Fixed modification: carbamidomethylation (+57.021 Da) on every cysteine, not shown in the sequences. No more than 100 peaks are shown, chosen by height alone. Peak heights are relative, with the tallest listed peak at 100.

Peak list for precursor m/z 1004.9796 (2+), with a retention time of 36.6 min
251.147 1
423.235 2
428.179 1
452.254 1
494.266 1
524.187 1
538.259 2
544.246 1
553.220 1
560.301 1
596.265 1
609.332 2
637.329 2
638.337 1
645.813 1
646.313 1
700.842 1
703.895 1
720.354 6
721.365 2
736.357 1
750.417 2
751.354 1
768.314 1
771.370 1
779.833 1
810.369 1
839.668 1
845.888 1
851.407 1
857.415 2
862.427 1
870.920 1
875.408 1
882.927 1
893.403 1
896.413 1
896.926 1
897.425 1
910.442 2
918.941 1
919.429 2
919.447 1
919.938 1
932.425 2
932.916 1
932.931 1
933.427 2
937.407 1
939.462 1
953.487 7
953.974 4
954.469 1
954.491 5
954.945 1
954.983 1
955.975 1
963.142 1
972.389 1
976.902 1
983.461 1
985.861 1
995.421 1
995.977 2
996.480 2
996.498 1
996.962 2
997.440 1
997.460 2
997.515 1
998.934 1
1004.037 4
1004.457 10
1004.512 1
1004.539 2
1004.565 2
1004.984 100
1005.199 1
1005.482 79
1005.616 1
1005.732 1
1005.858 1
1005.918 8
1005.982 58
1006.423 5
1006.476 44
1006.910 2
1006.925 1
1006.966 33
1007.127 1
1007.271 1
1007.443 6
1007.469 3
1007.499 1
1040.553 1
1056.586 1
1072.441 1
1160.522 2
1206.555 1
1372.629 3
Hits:
  ATHIDVLCQNHPEEFAK: 99%
Modified residues: only the fixed ones
Molecular formula: C87H133N25O28S
Precursor error: -1.3 ppm
Matched intensity: 44%
Bond coverage: 10 of 16
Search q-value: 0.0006
Neutral mass: 2007.945 Da
Fragment matches:
  494.266 y4
  720.354 y6 +PE
  857.415 y7 +H
  1372.629 y11
  736.357 y12^2+ +V
  918.941 y15^2+ +HID
  423.235 b4
  538.259 b5 +D
  637.329 b6 +V
  750.417 b7 +L
  910.442 b8 +C
  896.413 b15^2+
  609.332 a6
  995.977 p-H2O^2+
  1004.984 p^2+
  638.337 b6 M+1
  919.447 y15^2+ M+1
  996.480 p-H2O^2+ M+1
  1005.482 p^2+ M+1

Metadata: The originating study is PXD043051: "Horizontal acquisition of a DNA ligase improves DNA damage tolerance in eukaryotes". Sample: Adineta vaga. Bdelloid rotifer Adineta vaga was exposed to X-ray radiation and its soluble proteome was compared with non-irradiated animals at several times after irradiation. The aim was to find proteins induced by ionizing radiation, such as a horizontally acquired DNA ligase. The sample: material: whole animal soluble protein extract. The proteins underwent trypsin digestion. Mass spectrometer: timsTOF Pro.